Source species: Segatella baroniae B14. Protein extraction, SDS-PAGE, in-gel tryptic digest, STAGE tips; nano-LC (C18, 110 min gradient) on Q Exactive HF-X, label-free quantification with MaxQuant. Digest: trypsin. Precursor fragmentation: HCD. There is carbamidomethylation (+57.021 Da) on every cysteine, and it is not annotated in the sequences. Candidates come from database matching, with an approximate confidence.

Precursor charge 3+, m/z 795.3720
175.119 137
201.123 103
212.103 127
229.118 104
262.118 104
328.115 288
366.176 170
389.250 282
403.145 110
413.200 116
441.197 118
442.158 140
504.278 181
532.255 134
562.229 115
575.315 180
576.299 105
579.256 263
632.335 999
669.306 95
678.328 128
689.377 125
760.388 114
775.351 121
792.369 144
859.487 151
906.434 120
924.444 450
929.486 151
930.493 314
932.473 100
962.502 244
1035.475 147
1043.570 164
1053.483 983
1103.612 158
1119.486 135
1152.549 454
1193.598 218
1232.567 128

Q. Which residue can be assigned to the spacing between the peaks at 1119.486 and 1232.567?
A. Subtraction gives 113.081, which matches the residue mass of leucine or isoleucine (L/I) (113.084).

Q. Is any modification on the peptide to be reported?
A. No modification to report.

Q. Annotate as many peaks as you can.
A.
632.335	y(6)
1053.483	y(9)
1152.549	y(10)
924.444	y(8)
328.115	PDD internal
389.250	y(3)
579.256	b(5)
504.278	y(4)
575.315	y(5)
1035.475	y(9)-H2O
792.369	b(7)
442.158	NPDD internal
175.119	y(1)
1119.486	b(10)
678.328	b(6)
1232.567	b(11)
212.103	NP internal
775.351	b(7)-NH3
906.434	y(8)-H2O
441.197	PDDI internal
562.229	b(5)-NH3
229.118	DI internal
262.118	FN internal
201.123	DI-CO internal
669.306	PDDIVE internal

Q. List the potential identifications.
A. SMFNVVNPDDIVEEYGADTLR - very high, 99%